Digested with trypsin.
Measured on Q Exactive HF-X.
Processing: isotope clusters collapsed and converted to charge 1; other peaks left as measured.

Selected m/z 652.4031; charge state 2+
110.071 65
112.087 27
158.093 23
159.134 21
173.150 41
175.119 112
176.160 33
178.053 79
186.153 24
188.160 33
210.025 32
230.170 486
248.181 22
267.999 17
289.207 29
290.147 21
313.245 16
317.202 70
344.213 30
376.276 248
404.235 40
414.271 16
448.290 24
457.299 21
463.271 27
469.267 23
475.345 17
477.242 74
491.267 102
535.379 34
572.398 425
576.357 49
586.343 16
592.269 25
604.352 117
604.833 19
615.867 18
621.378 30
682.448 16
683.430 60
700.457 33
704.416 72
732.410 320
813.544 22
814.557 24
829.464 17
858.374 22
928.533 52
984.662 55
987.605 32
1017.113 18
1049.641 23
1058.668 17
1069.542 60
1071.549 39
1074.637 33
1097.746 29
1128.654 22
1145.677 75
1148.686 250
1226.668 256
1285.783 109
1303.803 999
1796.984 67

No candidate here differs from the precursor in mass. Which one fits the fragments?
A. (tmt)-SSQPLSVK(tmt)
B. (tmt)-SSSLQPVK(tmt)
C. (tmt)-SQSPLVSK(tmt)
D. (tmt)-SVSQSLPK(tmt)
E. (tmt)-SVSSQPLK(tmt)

Answer: B
Matching b and y ions: 7 for A, 13 for B, 4 for C, 4 for D and 4 for E.

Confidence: 0.99
Identified fragments:
376.276  y_1
475.345  y_2
572.398  y_3
700.457  y_4
813.544  y_5
987.605  y_7
317.202  b_1
404.235  b_2
491.267  b_3
604.352  b_4
732.410  b_5
829.464  b_6
928.533  b_7
682.448  y_4-H2O
683.430  y_4-NH3
586.343  b_4-H2O
289.207  a_1
463.271  a_3
576.357  a_4
704.416  a_5
1303.803  prec
230.170  tag ion